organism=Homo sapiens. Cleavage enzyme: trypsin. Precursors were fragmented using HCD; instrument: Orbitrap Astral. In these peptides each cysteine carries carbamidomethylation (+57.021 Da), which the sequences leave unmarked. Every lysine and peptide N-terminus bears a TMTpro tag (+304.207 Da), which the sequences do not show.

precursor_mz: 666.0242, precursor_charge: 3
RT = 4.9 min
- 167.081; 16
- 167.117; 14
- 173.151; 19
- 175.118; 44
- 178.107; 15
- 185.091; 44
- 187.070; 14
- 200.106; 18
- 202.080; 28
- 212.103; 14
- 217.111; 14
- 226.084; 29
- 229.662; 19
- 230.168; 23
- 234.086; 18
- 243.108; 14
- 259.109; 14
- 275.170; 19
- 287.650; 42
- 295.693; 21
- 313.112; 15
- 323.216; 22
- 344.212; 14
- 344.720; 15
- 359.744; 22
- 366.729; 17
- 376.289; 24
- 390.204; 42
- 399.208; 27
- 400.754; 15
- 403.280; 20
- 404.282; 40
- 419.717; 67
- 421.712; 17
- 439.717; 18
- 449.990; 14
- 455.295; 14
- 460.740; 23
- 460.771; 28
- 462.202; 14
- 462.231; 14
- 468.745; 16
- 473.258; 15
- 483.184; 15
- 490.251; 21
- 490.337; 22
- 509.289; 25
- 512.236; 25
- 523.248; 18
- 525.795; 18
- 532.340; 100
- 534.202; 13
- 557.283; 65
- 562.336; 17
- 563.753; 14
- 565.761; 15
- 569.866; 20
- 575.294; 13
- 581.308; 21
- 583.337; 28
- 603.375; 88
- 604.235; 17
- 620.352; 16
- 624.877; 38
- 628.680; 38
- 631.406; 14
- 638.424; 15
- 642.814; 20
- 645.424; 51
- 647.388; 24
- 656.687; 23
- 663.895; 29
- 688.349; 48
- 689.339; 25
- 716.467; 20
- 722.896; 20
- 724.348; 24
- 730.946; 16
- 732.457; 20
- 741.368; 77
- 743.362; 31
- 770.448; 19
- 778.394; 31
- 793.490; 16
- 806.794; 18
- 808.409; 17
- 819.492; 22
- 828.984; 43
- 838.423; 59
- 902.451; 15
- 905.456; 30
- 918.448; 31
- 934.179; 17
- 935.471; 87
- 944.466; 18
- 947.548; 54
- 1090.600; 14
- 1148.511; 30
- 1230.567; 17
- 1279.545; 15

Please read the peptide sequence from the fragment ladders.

The precursor is at m/z 666.0242, its charge is 3+, and its neutral mass is 1995.051 Da.

y series, C-terminal residue first, counted from water plus a proton (19.018):
y1 175.118: +156.100 = R
y 557.283: +382.165 = an open gap
y 741.368: +184.085 = a mass that would fit P + S
y 838.423: +97.055 = P
y 935.471: +97.048 = P
The last y ion falls 1060.59 short of MH+, which corresponds to an open gap

Take a proton (1.007) as the start and read the b series from the N-terminus:
b1 404.282: +403.275 = V with the terminal +304.21
b2 532.340: +128.058 = Q
b3 645.424: +113.084 = L/I
b4 732.457: +87.033 = S
b5 819.492: +87.035 = S
b6 947.548: +128.056 = Q

The complement of y 935.471 lies 114.05 from b 947.548: N

Result: VQLSSQNPP[184.085][382.165]R, incomplete where a mass is shown. L stands for leucine or isoleucine, which have the same mass.

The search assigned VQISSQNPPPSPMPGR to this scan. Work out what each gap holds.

184.085: PS, 184.085 by calculation
382.165: PMPG, 382.167 by calculation
The peptide's calculated mass is 1995.053 Da.

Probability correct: 99%
Fragment matches: y1 = 175.118, a1 = 376.289, b1 = 404.282, y8++ = 419.717, b2 = 532.340, y5 = 557.283, b3 = 645.424, y7-NH3 = 724.348, b4 = 732.457, y7 = 741.368, b5 = 819.492, y8 = 838.423, y9-NH3 = 918.448, y9 = 935.471, b6 = 947.548